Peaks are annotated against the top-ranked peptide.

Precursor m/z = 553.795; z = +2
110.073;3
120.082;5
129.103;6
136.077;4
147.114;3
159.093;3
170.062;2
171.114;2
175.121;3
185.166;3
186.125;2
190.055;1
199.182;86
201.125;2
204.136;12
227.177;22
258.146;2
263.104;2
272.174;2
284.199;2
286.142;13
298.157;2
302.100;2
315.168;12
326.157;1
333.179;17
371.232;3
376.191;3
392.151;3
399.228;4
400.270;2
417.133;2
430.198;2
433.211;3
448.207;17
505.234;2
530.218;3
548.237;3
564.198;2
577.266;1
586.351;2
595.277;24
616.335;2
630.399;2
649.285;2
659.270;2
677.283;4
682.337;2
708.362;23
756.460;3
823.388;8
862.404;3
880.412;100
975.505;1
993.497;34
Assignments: 120.082 (F immonium), 129.103 (y1-H2O), 147.114 (y1), 171.114 (internal LG), 186.125 (y2-H2O), 199.182 (a2), 204.136 (y2), 227.177 (b2), 263.104 (internal FD), 284.199 (b3), 286.142 (internal LGD), 302.100 (internal DEG), 315.168 (y3-H2O), 333.179 (y3), 371.232 (a4), 376.191 (internal DIF), 392.151 (internal FDE), 399.228 (b4), 430.198 (y4-H2O), 433.211 (internal GDIF), 448.207 (y4), 505.234 (internal IFDE), 577.266 (y5-H2O), 595.277 (y5), 708.362 (y6), 823.388 (y7), 862.404 (y8-H2O), 880.412 (y8), 993.497 (y9)
Candidates, best first:
#1 ILGDIFDEGK	0.99
Calculated mass: 1105.5655 Da
Share of listed intensity explained: 88%
Bonds covered: 9 of 9
Protein match: Metallophosphoesterase 1 (MPPE1, Q53F39)
Protein's organism: Homo sapiens

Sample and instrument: The sample was sourced from Homo sapiens. Fragmentation | HCD.